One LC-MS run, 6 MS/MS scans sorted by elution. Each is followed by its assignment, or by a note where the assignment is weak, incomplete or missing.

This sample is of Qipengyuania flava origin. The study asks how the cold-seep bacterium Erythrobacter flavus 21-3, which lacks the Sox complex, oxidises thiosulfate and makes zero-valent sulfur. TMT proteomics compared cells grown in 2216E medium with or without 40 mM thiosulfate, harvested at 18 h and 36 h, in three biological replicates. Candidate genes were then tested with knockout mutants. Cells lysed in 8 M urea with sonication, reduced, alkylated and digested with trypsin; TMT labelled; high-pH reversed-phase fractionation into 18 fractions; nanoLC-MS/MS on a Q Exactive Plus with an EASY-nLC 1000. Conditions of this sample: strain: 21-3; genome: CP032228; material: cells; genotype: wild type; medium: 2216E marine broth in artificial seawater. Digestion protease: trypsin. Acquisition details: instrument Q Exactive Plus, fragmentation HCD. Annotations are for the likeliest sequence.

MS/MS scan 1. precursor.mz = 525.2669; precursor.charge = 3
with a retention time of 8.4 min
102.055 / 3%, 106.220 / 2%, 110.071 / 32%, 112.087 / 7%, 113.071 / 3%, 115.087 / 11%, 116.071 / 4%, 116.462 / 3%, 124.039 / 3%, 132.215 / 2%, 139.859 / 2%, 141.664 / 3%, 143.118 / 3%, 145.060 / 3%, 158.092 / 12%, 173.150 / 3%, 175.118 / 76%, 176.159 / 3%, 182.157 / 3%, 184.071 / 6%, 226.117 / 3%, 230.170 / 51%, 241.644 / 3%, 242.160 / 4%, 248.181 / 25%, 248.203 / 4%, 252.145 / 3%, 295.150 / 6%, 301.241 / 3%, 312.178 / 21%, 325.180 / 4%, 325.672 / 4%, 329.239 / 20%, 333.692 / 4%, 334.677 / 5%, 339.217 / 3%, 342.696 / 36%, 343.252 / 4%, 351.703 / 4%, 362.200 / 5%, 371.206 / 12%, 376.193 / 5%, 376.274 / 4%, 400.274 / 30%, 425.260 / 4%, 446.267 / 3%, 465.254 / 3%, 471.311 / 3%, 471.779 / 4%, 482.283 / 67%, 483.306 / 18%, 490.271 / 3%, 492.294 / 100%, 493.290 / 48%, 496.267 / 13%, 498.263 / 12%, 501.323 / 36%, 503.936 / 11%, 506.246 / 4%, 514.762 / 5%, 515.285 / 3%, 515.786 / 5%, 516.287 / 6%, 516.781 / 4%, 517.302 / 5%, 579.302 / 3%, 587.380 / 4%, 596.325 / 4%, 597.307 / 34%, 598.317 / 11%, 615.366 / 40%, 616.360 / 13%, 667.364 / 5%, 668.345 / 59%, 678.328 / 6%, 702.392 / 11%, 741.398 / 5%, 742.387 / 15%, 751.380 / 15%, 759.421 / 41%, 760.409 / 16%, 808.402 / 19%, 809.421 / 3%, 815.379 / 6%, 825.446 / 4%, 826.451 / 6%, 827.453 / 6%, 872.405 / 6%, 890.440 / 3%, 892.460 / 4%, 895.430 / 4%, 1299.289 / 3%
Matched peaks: y1 +R 175.118; y2 +H 312.178; y3 +L 425.260; y4 +G 482.283; y4 2+ 241.644; y5 +N(+0.98) 597.307; y6 +A 668.345; y6 2+ 334.677; y7 +M(+15.99) 815.379; y8 +G 872.405; b1 +(+229.16)-V 329.239; b2 +A 400.274; b3 +T 501.323; b4 +N 615.366; b5 +S 702.392; b6 +G 759.421; y1-NH3 158.092; y2-NH3 295.150; y4-NH3 465.254; y7-CH4SO 751.380; y8-CH4SO 808.402; y9-CH4SO 895.430; b3-H2O 483.306; b6-H2O 741.398; b6-NH3 742.387; a1 301.241; precursor-CH4SO 3+ 503.936; int(SG) 145.060; imm(H) 110.071; imm(R-NH3) 112.087; whole tag 230.170
Hits:
- (+229.16)-VATNSGM(+15.99)AN(+0.98)GLHR	98%

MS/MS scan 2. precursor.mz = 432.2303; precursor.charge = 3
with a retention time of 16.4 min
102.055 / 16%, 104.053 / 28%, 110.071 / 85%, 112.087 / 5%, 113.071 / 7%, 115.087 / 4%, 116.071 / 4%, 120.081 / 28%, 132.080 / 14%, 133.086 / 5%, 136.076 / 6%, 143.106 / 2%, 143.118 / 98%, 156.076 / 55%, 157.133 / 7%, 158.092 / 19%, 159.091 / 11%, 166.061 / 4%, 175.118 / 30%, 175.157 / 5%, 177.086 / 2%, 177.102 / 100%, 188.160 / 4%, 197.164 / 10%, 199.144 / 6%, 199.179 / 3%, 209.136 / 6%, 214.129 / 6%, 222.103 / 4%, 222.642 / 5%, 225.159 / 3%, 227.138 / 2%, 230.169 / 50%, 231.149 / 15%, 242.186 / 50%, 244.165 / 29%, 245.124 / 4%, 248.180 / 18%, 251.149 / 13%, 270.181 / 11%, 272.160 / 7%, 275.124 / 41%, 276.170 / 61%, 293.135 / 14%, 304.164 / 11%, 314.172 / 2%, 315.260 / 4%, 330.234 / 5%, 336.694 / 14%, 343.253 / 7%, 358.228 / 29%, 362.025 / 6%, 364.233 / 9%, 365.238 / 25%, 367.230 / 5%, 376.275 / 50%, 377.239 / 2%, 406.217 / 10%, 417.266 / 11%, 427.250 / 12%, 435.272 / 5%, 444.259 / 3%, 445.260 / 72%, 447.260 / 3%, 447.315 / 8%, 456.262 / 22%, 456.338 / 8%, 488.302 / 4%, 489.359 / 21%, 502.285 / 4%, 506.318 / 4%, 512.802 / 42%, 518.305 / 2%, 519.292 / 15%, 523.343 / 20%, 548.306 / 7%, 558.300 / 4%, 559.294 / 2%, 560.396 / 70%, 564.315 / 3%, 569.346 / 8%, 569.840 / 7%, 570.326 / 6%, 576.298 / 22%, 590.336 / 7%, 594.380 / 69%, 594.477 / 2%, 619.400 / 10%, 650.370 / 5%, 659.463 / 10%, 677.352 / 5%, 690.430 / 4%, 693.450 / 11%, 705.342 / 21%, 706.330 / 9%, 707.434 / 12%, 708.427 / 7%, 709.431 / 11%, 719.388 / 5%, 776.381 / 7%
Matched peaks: y1 +H 156.076; y2 +H 293.135; y3 +I 406.217; y5 +AL 590.336; y6 +E 719.388; b1 +(+229.16)-Q 358.228; b2 +S 445.260; b3 +M 576.298; b4 +E 705.342; b5 +A 776.381; y2-H2O 275.124; b2-H2O 427.250; a1 330.234; a2 417.266; a3 548.306; a4 677.352; int(EAL) 314.172; int(LIH) 364.233; int(ALIH) 435.272; imm(E) 102.055; imm(M) 104.053; imm(H) 110.071; whole tag 230.169
Hits:
- (+229.16)-QSMEALIHH	99%

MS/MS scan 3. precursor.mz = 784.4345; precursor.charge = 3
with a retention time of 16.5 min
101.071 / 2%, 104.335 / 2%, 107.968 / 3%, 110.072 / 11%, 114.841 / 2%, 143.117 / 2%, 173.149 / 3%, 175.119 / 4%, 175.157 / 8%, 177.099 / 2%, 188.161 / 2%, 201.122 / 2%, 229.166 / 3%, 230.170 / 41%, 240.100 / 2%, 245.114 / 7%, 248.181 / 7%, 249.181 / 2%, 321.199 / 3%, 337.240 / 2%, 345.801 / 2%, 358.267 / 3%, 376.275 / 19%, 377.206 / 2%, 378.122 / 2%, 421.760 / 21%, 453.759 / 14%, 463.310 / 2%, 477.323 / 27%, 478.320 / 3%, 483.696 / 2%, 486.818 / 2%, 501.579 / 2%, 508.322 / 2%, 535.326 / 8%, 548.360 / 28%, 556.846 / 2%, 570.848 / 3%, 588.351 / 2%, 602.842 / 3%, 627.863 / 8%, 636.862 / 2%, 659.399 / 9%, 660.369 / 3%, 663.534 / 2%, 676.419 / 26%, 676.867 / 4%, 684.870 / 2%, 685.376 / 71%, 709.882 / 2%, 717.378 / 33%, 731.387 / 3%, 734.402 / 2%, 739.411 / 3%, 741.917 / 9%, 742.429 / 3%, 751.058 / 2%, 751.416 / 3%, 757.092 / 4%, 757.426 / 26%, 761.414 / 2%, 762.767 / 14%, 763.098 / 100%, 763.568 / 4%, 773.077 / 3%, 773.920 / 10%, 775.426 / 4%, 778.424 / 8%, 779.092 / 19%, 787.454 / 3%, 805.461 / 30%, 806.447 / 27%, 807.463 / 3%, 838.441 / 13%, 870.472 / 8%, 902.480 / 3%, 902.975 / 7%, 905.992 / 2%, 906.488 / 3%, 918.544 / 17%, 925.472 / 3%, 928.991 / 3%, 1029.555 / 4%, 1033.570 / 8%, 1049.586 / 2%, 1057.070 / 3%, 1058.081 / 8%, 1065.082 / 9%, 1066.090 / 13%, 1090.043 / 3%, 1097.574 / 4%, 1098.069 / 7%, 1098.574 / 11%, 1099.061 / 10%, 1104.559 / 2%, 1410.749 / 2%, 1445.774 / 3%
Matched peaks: y1 +K(+229.16) 376.275; y2 +T 477.323; y3 +A 548.360; y4 +Q 676.419; y5 +E 805.461; y6 +I 918.544; y7 +D 1033.570; y11 1445.774; b1 +(+229.16)-M(+15.99) 377.206; b3 2+ +K(+229.16)D(+57.02) 453.759; b6 2+ +LNA 602.842; b8 2+ +ND 717.378; b9 2+ +I 773.920; b10 2+ +E 838.441; y1-H2O 358.267; y4-NH3 659.399; y5-H2O 787.454; b12-H2O 2+ 928.991; precursor-CH4SO 3+ 763.098; precursor-H2O 3+ 778.424; imm(Q) 101.071; whole tag 230.170
Hits:
- (+229.16)-M(+15.99)K(+229.16)D(+57.02)LNANDIEQATK(+229.16)	75%

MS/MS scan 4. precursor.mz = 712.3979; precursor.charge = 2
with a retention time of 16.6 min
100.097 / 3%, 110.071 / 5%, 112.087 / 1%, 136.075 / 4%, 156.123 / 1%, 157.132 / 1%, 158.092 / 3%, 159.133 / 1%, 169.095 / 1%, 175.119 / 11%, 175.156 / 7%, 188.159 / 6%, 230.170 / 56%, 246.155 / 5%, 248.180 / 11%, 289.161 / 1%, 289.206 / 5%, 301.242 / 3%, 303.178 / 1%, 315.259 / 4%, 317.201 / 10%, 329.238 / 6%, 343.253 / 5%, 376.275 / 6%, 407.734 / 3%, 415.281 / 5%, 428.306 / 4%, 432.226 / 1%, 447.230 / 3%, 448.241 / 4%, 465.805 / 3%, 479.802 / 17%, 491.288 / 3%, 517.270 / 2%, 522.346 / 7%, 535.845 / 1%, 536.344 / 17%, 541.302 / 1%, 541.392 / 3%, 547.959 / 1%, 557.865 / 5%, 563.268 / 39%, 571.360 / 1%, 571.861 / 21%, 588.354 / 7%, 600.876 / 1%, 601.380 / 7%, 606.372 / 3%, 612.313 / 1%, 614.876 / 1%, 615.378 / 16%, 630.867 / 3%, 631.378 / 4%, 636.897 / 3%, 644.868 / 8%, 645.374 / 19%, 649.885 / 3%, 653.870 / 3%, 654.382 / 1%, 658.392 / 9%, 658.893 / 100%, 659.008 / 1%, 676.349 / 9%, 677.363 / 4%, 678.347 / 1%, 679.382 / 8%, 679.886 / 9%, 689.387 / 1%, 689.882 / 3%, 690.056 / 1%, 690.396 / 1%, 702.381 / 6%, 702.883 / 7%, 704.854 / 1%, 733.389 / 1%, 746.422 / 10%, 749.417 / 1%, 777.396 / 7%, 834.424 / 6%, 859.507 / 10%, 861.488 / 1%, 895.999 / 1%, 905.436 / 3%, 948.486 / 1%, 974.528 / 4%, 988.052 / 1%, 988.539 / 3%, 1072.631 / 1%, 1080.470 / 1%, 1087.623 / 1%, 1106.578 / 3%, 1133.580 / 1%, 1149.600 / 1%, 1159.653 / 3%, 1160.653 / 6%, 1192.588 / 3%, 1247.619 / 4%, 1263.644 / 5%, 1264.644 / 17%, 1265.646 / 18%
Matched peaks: y3 +PK(+229.16)D 588.354; y4 +G 645.374; y5 +T 746.422; y6 +I 859.507; y7 +D 974.528; b1 +(+229.16)-S 317.201; b2 +M 448.241; b3 +D 563.268; b4 +I 676.349; b5 +T 777.396; b6 +G 834.424; b8 2+ +PK(+229.16) 644.868; a1 289.206; precursor-H2O 2+ 702.381; whole tag 230.170; precursor-H2O 2+ iso1 702.883
Hits:
- (+229.16)-SMDITGPK(+229.16)D at M+2	90%

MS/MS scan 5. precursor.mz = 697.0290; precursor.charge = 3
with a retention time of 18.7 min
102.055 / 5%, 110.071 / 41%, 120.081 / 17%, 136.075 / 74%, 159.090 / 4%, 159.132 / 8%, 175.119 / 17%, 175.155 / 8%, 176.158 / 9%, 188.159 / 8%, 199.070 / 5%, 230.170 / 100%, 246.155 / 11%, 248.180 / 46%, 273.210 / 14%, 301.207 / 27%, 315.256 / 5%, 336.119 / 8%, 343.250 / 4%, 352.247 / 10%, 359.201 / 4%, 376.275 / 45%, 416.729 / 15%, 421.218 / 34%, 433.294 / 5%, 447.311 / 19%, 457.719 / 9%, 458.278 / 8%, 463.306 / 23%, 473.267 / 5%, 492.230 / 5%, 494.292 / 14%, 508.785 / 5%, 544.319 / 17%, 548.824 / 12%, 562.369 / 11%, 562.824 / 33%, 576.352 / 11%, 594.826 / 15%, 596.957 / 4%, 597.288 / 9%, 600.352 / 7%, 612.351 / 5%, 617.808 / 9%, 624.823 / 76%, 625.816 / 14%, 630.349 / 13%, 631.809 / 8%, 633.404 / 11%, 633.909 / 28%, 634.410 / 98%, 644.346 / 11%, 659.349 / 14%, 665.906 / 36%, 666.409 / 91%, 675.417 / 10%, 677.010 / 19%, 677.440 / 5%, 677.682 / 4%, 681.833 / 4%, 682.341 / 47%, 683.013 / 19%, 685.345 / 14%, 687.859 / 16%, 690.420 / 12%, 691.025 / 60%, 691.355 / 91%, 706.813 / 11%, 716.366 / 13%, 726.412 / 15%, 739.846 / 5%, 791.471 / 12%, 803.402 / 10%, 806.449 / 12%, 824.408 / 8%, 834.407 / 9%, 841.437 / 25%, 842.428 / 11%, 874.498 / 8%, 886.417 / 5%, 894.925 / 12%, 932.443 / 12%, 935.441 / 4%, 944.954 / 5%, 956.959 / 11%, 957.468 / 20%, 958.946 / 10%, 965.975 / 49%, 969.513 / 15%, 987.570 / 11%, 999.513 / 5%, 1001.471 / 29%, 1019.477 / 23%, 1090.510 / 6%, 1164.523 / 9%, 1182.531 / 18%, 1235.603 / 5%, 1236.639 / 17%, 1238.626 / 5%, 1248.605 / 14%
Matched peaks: nothing assigned
Hits: none found

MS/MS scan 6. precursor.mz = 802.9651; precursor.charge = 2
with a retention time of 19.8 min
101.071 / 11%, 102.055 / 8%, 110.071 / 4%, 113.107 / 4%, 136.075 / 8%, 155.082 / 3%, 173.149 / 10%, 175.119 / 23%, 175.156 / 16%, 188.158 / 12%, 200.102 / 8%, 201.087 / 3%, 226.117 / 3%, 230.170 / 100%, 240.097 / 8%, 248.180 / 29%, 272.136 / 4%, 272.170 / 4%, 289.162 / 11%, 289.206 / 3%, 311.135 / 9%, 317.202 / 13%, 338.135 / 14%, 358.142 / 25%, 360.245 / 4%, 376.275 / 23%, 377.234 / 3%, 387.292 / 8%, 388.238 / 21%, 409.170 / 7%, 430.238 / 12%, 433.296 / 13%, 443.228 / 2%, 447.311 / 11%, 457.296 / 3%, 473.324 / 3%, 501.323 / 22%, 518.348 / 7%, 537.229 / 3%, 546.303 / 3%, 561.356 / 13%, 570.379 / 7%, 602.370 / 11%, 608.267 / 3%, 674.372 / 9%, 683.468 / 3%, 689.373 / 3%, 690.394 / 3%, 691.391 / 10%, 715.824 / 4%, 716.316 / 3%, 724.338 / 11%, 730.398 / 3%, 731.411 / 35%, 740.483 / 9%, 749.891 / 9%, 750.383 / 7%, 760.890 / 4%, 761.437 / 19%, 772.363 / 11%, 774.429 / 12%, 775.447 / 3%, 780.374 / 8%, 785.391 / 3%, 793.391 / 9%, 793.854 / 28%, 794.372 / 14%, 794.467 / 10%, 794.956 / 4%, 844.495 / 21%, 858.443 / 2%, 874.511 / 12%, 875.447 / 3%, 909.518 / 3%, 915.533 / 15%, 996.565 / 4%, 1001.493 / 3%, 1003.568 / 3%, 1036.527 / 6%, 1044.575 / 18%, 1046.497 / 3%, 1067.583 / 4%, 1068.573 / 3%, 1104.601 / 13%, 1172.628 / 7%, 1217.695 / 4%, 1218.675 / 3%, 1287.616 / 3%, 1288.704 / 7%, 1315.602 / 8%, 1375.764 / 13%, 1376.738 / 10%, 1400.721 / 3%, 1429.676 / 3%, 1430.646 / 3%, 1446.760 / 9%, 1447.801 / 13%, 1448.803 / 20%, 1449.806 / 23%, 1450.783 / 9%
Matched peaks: nothing assigned
Hits: none found